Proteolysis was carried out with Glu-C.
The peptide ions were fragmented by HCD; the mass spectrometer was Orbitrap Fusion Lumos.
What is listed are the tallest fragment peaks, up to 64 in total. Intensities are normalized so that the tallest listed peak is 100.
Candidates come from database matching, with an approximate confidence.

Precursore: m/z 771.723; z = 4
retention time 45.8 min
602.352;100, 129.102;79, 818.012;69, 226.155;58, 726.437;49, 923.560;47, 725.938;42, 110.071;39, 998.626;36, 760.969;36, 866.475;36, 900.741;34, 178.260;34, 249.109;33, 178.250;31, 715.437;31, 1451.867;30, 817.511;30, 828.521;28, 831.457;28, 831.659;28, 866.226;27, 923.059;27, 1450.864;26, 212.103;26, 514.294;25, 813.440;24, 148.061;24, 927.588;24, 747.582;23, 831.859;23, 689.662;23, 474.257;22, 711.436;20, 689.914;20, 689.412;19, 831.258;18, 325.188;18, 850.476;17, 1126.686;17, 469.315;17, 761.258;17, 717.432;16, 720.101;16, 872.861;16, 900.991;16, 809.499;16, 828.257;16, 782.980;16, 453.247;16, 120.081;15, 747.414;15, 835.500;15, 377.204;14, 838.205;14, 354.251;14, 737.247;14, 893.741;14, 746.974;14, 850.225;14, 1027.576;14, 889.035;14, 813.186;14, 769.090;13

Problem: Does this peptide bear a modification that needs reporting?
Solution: No, nothing to report.

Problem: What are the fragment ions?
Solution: 148.061: y1+, 249.109: y2+, 377.204: y3+, 602.352: y5+, 715.437: y6+, 828.521: y7+, 927.588: y8+, 998.626: y9+, 1126.686: y10+, 1450.864: y13+, 725.938: y13++, 889.035: y17++, 469.315: b4+, 711.436: b14++, 760.969: b15++, 817.511: b16++, 923.059: b18++, 226.155: b4-H2O++, 325.188: int LPN, 354.251: int PKK, 453.247: int PNIQ, 726.437: y13++ 13C, 923.560: b18++ 13C, 1451.867: y13+ 13C

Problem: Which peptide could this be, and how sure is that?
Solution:
* LNKLLGRVTIAQGGVLPNIQAVLLPKKTE | 99%